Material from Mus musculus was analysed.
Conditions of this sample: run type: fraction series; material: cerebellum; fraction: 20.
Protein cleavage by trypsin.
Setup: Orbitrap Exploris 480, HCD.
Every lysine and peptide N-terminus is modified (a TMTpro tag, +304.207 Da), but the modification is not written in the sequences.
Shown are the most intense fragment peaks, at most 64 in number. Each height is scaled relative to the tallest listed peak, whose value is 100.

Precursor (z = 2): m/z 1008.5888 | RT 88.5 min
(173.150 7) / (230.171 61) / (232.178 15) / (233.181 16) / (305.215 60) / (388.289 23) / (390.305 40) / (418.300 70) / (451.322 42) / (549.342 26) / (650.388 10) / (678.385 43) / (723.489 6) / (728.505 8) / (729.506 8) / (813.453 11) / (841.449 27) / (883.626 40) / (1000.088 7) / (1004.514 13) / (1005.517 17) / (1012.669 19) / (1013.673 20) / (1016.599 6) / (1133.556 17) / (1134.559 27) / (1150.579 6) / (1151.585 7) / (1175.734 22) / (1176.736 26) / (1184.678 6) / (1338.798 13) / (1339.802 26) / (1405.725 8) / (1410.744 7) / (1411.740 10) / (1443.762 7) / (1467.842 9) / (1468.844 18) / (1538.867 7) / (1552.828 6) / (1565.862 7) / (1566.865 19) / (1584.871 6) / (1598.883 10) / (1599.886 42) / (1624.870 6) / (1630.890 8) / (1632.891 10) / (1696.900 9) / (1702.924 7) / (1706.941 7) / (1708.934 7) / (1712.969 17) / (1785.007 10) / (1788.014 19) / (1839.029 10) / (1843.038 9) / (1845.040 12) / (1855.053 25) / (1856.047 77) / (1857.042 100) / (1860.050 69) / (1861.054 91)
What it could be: {"IMEYYEKK": "confident"}
Modified residues: only the fixed ones
Chemical formula: C75[13C]21H153N13[15N]6O24S
Mass error: +2.3 ppm
Explained intensity: 38%
Species: Mus musculus
Order taken from the database: none
Ion assignments: b1 = 418.30, whole tag = 305.22, b3 = 678.39, y1 = 451.32, a1 = 390.31, y2 = 883.63, b4 = 841.45, y4 13C = 1176.74, b2 = 549.34, y4 = 1175.73, y3 13C = 1013.67, y3 = 1012.67, b6 = 1133.56, b5 = 1004.51, y5 = 1338.80, a4 = 813.45, y7 = 1598.88, a3 = 650.39, y6 = 1467.84, b7 = 1565.86